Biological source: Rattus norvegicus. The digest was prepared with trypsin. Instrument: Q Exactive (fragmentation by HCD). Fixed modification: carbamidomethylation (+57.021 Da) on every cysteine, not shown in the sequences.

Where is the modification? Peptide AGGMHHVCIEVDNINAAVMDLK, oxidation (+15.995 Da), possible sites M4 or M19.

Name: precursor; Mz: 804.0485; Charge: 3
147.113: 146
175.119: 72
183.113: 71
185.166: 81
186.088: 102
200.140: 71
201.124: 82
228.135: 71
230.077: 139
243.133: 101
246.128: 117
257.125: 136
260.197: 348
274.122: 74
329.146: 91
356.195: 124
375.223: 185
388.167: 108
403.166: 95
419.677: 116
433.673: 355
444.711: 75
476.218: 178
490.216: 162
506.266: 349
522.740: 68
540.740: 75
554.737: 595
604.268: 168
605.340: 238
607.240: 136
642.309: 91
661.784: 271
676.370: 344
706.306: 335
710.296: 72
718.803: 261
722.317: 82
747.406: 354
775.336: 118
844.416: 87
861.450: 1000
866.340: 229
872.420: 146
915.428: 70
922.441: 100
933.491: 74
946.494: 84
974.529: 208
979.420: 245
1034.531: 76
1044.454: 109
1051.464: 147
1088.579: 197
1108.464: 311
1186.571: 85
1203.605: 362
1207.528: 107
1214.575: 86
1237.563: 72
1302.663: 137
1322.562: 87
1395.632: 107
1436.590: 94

M4, not M19, is consistent with b10++ at 554.737, y8+ at 861.450 and y11+ at 1203.605. The site is M4, and the peptide is written AGGM[Oxidation]HHVCIEVDNINAAVMDLK.

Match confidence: 0.99
Fragment matches:
147.113	y1+
186.088	b3+
200.140	internal-NI-CO
228.135	internal-NI
230.077	internal-DN
243.133	internal-IE
246.128	internal-CI-CO
257.125	internal-NAA
260.197	y2+
274.122	internal-CI
329.146	internal-VDN
356.195	internal-NAAV
375.223	y3+
403.166	internal-CIE
433.673	b8++
490.216	b9++
506.266	y4+
554.737	b10++
604.268	b11++
605.340	y5+
607.240	b6+
642.309	b7-CH4SO+
661.784	b12++
676.370	y6+
706.306	b7+
710.296	b13-NH3++
718.803	b13++
747.406	y7+
844.416	y8-NH3+
861.450	y8+
866.340	b8+
915.428	b9-CH4SO+
974.529	y9+
979.420	b9+
1088.579	y10+
1108.464	b10+
1186.571	y11-NH3+
1203.605	y11+
1207.528	b11+
1302.663	y12+
1322.562	b12+
1436.590	b13+